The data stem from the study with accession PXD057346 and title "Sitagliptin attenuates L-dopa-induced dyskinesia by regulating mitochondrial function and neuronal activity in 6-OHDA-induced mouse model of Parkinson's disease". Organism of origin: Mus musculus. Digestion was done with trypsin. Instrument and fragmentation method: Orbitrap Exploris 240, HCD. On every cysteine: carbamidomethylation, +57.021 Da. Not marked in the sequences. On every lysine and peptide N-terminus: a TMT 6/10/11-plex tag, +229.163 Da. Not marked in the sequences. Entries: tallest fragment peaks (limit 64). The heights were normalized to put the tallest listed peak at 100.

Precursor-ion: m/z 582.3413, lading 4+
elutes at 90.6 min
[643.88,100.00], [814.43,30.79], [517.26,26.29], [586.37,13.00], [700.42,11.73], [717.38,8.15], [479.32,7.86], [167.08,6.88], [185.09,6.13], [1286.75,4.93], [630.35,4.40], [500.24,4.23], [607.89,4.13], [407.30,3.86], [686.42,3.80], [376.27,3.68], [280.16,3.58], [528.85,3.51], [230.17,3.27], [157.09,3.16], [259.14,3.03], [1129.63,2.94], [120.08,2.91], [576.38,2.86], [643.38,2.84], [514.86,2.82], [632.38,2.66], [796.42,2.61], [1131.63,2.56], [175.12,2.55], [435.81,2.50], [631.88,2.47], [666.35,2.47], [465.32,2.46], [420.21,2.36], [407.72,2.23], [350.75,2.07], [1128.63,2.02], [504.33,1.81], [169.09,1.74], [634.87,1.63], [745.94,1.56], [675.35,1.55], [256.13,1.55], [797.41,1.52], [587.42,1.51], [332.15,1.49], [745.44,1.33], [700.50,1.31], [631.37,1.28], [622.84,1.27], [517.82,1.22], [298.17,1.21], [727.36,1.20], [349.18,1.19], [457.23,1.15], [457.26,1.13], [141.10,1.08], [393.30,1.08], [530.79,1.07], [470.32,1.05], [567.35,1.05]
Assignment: KLIGSVDDLLPSLPASSR
Assignment confidence: very strong, 99%
Competing matches: none in contention
Modified residues: only the fixed ones
Formula: C98[13C]8H182N24[15N]2O31
Calculated mass: 2325.3673 Da
Precursor error: -13.4 ppm
Bond coverage: 16 of 17
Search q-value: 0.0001
Protein match: Protein-tyrosine kinase 2-beta (Ptk2b, Q9QVP9)
Location: 919-936
Order not fixed by the main ion series: none
Fragment ions:
141.10: internal PA-CO
157.09: internal PS-CO
167.08: internal PS-H2O
169.09: internal PA
175.12: y(1)+
185.09: internal PS
230.17: tag ion
256.13: internal PAS
259.14: y(5)++
280.16: internal LPS-H2O
298.17: internal LPS
332.15: y(3)-NH3+
349.18: y(3)+
350.75: b(2)++
407.30: b(3)++
407.72: y(8)++
420.21: y(4)+
435.81: b(4)++
470.32: b(5)-H2O++
479.32: b(5)++
500.24: y(5)-NH3+
517.26: y(5)+
528.85: b(6)++
586.37: b(7)++
587.42: b(1)+
630.35: y(6)+
634.87: b(8)-H2O++
643.88: b(8)++
700.42: b(9)++
700.50: b(2)+
717.38: y(7)+
796.42: y(8)-H2O+
814.43: y(8)+
1286.75: b(8)+